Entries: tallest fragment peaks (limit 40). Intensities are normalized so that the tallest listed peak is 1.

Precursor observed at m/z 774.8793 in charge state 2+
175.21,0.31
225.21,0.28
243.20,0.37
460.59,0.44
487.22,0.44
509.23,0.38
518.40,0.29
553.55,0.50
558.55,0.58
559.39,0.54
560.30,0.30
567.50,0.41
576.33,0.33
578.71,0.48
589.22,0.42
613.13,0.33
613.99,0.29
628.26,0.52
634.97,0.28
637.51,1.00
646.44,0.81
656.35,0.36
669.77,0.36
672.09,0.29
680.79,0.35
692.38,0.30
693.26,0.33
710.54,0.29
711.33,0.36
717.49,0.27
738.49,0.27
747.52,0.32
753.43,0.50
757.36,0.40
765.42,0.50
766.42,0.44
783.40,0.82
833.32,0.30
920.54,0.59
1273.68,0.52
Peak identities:
y1 +R: 175.21
y5: 559.39
y6 +S: 646.44
y7 +H: 783.40
y8 +H: 920.54
y10++ +GQ: 553.55
y12 +PA: 1273.68
y12++: 637.51
y13-H2O++: 672.09
a8: 738.49
ID: STSPAGQHHSPISSR
Reliability: high, 99%
PTMs: none | Share of listed intensity explained: 33% | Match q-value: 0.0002 | Protein's organism: Homo sapiens | Order not shown by the fragments: S1-S3, P4-A5, G6-Q7, P11-S14

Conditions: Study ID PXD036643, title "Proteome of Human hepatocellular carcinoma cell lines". Source organism: Homo sapiens. Conditions of this sample: run type: fraction series; strain: HCCLM3; material: cultured cells; health: hepatocellular carcinoma; medium: DMEM with 10% fetal bovine serum; extract: whole-cell lysate tryptic peptides, high-pH reversed-phase fractionated; fraction: 3. The sample was digested using trypsin. For these measurements the instrument was Q Exactive HF and fragmentation was done by HCD. The fragment scans are low resolution (about ±0.5 m/z).